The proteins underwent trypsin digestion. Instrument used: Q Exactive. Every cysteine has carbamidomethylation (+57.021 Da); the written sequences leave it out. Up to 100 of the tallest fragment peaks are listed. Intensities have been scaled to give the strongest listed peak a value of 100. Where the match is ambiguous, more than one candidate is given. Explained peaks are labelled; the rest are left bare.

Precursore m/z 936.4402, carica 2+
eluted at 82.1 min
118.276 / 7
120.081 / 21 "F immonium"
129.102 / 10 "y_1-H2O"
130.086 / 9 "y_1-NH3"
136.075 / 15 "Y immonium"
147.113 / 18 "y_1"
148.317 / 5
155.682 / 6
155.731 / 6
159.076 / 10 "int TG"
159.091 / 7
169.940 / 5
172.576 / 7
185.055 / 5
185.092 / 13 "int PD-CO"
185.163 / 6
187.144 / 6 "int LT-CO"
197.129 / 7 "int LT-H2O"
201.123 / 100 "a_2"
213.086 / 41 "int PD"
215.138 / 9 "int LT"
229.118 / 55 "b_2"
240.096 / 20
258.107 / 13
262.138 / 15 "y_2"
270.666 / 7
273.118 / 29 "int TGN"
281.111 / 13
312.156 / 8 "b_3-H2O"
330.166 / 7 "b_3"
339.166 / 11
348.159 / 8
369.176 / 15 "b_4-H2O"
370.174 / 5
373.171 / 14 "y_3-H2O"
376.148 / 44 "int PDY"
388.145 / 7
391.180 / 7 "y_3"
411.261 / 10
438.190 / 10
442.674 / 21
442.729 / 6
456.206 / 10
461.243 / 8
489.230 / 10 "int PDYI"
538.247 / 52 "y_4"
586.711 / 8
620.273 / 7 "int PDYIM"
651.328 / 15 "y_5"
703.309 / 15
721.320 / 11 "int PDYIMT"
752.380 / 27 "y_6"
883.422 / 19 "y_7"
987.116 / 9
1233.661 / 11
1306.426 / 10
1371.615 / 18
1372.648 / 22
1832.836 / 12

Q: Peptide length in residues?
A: The peptide has 16 residues.

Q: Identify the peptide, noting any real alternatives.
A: DLTGNPDYIMTIFEDK (prob. 0.99)

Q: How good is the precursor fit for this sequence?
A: We calculate m/z 936.4402, so the error is 0.0 ppm.

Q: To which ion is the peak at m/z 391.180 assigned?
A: Peak at m/z 391.180, assigned y_3: the last 3 residues (EDK), charge 1+.

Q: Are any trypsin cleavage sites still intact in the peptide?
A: Count: 0.